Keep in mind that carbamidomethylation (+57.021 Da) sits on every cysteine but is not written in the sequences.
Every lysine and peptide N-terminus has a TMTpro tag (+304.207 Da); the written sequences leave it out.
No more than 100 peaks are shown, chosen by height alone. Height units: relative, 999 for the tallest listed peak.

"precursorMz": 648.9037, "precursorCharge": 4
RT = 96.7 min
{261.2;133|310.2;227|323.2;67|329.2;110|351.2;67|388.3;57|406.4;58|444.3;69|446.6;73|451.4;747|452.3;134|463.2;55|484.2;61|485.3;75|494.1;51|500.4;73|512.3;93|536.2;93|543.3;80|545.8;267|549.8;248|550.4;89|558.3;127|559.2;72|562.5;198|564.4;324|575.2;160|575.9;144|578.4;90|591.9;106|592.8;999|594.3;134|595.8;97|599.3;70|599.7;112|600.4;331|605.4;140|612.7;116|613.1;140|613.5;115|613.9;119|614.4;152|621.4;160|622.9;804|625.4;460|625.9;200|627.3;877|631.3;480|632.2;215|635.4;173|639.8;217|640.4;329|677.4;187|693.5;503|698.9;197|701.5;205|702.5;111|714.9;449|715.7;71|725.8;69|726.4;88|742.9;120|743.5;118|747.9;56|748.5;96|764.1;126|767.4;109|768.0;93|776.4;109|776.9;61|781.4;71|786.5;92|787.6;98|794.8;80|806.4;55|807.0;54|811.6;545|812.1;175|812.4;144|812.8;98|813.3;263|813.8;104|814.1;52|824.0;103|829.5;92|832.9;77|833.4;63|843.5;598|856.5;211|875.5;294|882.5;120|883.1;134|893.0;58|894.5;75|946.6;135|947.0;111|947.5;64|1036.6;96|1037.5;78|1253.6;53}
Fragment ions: {"406.4": "a1", "451.4": "y1", "452.3": "y1 isotope", "550.4": "a3", "564.4": "y2", "578.4": "b3", "613.1": "b6 2+", "701.5": "y3", "702.5": "y3 isotope", "714.9": "b14 3+", "776.4": "b9 2+", "811.6": "y4-H2O", "829.5": "y4", "832.9": "b10 2+", "882.5": "b11 2+", "946.6": "b12 2+", "1036.6": "y13 2+"}
Call: ESGKDVLITLVQHLK (confidence 99%)
Chemical formula: C99[13C]21H205N23[15N]6O32; Calculated mass: 2591.5832 Da; Matched intensity: 20%; Backbone bonds with an ion: 9 of 14; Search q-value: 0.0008; Species: Streptomyces formicae; Neutral mass: 2591.586 Da

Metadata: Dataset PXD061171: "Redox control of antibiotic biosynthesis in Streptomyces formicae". Taxonomy: Streptomyces formicae. The protein sample was treated with trypsin for digestion. Instrument: Orbitrap Eclipse; fragmentation: CID. Low-resolution MS/MS; allow 0.5 m/z on fragment masses.